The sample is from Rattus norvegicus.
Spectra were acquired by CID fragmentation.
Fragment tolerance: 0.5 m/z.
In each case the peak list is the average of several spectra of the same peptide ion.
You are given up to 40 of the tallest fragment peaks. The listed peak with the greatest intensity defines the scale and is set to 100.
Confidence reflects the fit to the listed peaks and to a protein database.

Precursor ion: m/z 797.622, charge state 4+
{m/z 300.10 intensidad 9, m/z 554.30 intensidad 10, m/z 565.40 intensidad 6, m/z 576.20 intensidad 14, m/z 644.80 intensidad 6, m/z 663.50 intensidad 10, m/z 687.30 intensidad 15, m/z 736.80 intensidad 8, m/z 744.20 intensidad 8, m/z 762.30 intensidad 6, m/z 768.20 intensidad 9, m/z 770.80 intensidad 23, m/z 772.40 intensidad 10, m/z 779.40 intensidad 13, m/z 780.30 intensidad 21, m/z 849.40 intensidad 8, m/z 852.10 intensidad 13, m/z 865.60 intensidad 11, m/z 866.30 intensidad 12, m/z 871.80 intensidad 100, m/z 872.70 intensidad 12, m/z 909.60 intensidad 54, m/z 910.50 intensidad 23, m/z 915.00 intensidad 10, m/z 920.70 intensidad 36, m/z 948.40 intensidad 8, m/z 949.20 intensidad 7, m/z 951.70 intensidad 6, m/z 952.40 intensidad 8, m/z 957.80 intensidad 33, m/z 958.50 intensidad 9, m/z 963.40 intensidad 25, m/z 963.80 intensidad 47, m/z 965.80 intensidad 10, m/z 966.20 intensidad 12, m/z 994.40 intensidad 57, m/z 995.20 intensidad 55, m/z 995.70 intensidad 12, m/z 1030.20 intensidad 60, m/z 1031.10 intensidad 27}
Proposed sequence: LWEFPVNNEAGLDDDGSEFHEHIFLEK 0.90
Mods: none
Explained intensity: 57%
Bonds covered: 10 of 26
Species: Rattus norvegicus
Interpreted peaks:
{m/z 300.10 intensidad 9 (b(2)), m/z 554.30 intensidad 10 (unassigned), m/z 565.40 intensidad 6 (b(9)^2), m/z 576.20 intensidad 14 (b(4)), m/z 644.80 intensidad 6 (unassigned), m/z 663.50 intensidad 10 (y(17)^3), m/z 687.30 intensidad 15 (y(18)^3), m/z 736.80 intensidad 8 (y(12)^2), m/z 744.20 intensidad 8 (unassigned), m/z 762.30 intensidad 6 (unassigned), m/z 768.20 intensidad 9 (y(20)^3 or y(6)-H2O), m/z 770.80 intensidad 23 (unassigned), m/z 772.40 intensidad 10 (b(6)), m/z 779.40 intensidad 13 (unassigned), m/z 780.30 intensidad 21 (unassigned), m/z 849.40 intensidad 8 (b(15)-H2O^2), m/z 852.10 intensidad 13 (y(14)^2), m/z 865.60 intensidad 11 (unassigned), m/z 866.30 intensidad 12 (unassigned), m/z 871.80 intensidad 100 (y(23)^3), m/z 872.70 intensidad 12 (unassigned), m/z 909.60 intensidad 54 (y(15)^2), m/z 910.50 intensidad 23 (unassigned), m/z 915.00 intensidad 10 (unassigned), m/z 920.70 intensidad 36 (y(24)^3), m/z 948.40 intensidad 8 (unassigned), m/z 949.20 intensidad 7 (unassigned), m/z 951.70 intensidad 6 (unassigned), m/z 952.40 intensidad 8 (unassigned), m/z 957.80 intensidad 33 (unassigned), m/z 958.50 intensidad 9 (unassigned), m/z 963.40 intensidad 25 (unassigned), m/z 963.80 intensidad 47 (y(25)^3), m/z 965.80 intensidad 10 (unassigned), m/z 966.20 intensidad 12 (y(16)^2), m/z 994.40 intensidad 57 (y(17)^2), m/z 995.20 intensidad 55 (unassigned), m/z 995.70 intensidad 12 (unassigned), m/z 1030.20 intensidad 60 (y(18)^2), m/z 1031.10 intensidad 27 (unassigned)}